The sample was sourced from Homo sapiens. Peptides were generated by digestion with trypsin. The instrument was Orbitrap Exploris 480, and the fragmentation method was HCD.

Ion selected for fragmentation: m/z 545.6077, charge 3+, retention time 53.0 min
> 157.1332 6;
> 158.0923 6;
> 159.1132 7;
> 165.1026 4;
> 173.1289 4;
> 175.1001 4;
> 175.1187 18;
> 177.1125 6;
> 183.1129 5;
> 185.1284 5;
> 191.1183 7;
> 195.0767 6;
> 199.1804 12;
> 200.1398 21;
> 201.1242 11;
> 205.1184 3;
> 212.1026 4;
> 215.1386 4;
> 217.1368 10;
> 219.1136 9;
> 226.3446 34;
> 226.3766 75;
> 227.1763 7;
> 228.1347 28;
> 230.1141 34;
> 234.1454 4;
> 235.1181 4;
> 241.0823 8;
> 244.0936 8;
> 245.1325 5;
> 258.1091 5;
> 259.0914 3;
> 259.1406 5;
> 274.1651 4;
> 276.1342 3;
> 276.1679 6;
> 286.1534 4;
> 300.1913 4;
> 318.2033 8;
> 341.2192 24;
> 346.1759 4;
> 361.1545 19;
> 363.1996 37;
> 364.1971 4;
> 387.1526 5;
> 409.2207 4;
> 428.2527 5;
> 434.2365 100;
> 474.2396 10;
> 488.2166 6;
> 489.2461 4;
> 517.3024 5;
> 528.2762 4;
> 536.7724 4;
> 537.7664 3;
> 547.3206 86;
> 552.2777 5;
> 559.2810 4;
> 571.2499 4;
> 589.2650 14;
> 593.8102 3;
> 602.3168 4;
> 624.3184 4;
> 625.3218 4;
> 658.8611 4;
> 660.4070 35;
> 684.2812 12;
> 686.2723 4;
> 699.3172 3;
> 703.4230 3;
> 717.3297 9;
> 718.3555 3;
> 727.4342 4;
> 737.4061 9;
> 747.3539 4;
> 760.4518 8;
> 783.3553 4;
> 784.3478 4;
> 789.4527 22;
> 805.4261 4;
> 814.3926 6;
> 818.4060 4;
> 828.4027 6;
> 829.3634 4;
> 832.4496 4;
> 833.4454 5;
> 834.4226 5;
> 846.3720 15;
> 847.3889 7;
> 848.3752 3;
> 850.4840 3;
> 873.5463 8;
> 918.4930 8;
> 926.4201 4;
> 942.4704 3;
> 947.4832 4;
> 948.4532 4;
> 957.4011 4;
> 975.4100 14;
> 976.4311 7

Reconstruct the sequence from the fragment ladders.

In neutral form, the 3+ precursor at m/z 545.6077 has a mass of 1633.801 Da.

y ladder as read from the C-terminus, with water plus a proton (19.018) as the base:
y1 175.1187: +156.1009 = R
y2 276.1679: +101.0492 = T
y3 363.1996: +87.0317 = S
y4 434.2365: +71.0369 = A
y5 547.3206: +113.0841 = L/I
y6 660.4070: +113.0864 = L/I
y7 789.4527: +129.0457 = E
y8 918.4930: +129.0403 = E
Last y -> MH+ (whole peptide): 716.32 = an unresolved gap

b-ion series, N-terminus onward, starting at 1.007 (a proton):
b2 230.1141: +229.1068 = a gap that fits Q + T (order open)
b3 361.1545: +131.0404 = M
b4 474.2396: +113.0851 = L/I
b5 589.2650: +115.0254 = D
b6 717.3297: +128.0647 = Q
b7 846.3720: +129.0423 = E
b8 975.4100: +129.0380 = E

That gives <gap 229.1068>MLDQEELLASTR; these steps do not settle the rest. Each L may be isoleucine.

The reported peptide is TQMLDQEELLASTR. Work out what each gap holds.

TQ weighs 229.106, for the gap of 229.1068.
The peptide's calculated mass is 1633.798 Da.

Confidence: high
Matched peaks: 175.1187 y1; 276.1679 y2; 363.1996 y3; 434.2365 y4; 547.3206 y5; 274.1651 y5^2; 660.4070 y6; 789.4527 y7; 918.4930 y8; 230.1141 b2; 361.1545 b3; 474.2396 b4; 589.2650 b5; 717.3297 b6; 846.3720 b7; 975.4100 b8; 158.0923 y1-17; 259.1406 y2-17; 346.1759 y3-17; 212.1026 b2-18; 571.2499 b5-18; 699.3172 b6-18; 957.4011 b8-18; 157.1332 internal LA-28; 185.1284 internal LA; 217.1368 internal ML-28; 241.0823 internal EE-18; 244.0936 internal DQ; 245.1325 internal ML; 258.1091 internal QE; 259.0914 internal EE; 387.1526 internal QEE; 488.2166 internal QMLD
Likely interfering peptide: LLHEMILVC[+57.0215]DAYR [z=3] - 227.1763 b2; 409.2207 y3; 624.3184 b5; 684.2812 y5; 737.4061 b6; 850.4840 b7